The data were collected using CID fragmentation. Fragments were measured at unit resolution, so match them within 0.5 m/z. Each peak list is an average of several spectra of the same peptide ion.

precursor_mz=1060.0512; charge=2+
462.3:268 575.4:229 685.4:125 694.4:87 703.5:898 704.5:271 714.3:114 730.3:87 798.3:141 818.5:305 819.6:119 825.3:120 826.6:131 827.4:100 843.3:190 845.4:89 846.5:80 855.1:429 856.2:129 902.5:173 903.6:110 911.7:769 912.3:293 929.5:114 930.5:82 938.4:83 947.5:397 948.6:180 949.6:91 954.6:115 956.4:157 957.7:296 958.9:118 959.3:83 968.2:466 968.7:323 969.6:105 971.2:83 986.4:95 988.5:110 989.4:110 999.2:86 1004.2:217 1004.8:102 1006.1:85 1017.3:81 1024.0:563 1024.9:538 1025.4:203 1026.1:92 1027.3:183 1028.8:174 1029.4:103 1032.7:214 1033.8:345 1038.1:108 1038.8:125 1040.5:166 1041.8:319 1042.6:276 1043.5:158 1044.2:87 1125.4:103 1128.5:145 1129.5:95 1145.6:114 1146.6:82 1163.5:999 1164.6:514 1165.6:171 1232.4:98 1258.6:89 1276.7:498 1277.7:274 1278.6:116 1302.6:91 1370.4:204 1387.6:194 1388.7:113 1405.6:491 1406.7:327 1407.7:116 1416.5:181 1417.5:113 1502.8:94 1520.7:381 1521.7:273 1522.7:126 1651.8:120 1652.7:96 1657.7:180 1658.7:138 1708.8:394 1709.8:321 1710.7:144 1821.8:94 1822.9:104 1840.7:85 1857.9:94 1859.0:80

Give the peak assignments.
462.3 y4; 575.4 y5 +L; 818.5 y7 +DK; 947.5 y8 +E; 1163.5 y10 +SE; 1276.7 y11 +L; 1405.6 y12 +E; 1520.7 y13 +D; 1651.8 y14 +M; 826.6 y14²⁺; 1708.8 y15 +G; 855.1 y15²⁺; 1821.8 y16 +L; 911.7 y16²⁺; 968.2 y17²⁺ +I; 714.3 b7; 843.3 b8 +E; 1857.9 b17; 685.4 y6-H2O; 1145.6 y10-H2O; 938.4 b9-H2O; 703.5 y6 or y12²⁺; 929.5 y8-H2O or b17²⁺; 819.6 y7 iso1; 948.6 y8 iso1; 1164.6 y10 iso1; 1277.7 y11 iso1; 1406.7 y12 iso1; 1521.7 y13 iso1; 1652.7 y14 iso1; 1709.8 y15 iso1; 1822.9 y16 iso1; 1859.0 b17 iso1

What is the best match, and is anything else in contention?
- IAILGMDELSEEDKLTVSR | near certain, 99%

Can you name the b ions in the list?
b7, b8 and b17.